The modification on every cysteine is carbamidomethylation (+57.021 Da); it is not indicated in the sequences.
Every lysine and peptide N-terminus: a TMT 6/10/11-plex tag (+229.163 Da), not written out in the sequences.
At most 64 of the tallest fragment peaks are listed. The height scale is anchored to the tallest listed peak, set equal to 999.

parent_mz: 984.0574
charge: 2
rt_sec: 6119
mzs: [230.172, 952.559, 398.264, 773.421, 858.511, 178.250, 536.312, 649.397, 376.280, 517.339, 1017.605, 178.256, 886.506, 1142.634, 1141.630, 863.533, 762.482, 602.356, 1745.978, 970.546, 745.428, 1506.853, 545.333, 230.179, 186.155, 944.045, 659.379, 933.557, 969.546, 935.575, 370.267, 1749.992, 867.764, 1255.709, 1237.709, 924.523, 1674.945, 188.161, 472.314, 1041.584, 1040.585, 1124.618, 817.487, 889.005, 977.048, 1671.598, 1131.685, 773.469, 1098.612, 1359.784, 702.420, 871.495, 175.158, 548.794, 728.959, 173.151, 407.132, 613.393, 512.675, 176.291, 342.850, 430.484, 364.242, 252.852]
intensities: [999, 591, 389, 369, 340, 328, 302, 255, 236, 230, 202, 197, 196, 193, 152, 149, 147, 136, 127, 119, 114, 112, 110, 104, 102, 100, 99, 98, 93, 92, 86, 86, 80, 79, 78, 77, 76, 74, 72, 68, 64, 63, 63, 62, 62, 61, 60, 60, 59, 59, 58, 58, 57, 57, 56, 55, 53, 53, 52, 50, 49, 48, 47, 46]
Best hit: PAFGGNIM[+15.9949]ATILCK, firm
Elemental formula: C82[13C]8H149N19[15N]2O23S2 | Calculated monoisotopic mass: 1966.0786 Da | Matched intensity: 56% | Bond coverage: 11 of 13 | Source protein: Electron transfer flavoprotein alpha/beta-subunit (Dhaf_2775, B8FX80) | Taxon: Desulfitobacterium hafniense | Precursor neutral mass: 1966.100 Da | Residues the ladder does not order: P1-A2, M8-A9
Peak labels: 230.172 = cleaved tag; 370.267 = a2; 376.280 = y1; 398.264 = b2; 517.339 = a3; 536.312 = y2; 545.333 = b3; 602.356 = b4; 649.397 = y3; 659.379 = b5; 745.428 = a6; 762.482 = y4; 773.421 = b6; 858.511 = a7; 863.533 = y5; 886.506 = b7; 969.546 = b8-64; 1017.605 = y7-64; 1040.585 = b9-64; 1041.584 = b9-64 13C; 1141.630 = b10-64; 1142.634 = b10-64 13C

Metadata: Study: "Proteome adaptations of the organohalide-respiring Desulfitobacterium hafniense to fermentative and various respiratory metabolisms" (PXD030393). This one is from Desulfitobacterium hafniense DCB-2. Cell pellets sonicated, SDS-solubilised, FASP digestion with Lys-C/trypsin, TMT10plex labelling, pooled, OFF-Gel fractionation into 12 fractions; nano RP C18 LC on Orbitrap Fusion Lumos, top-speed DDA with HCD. The sample: strain: DCB-2; material: cells; extract: OFF-Gel peptide fraction; fraction: 12. The protein sample was treated with trypsin for digestion. Instrument used: Orbitrap Fusion Lumos. Fragmentation used: HCD.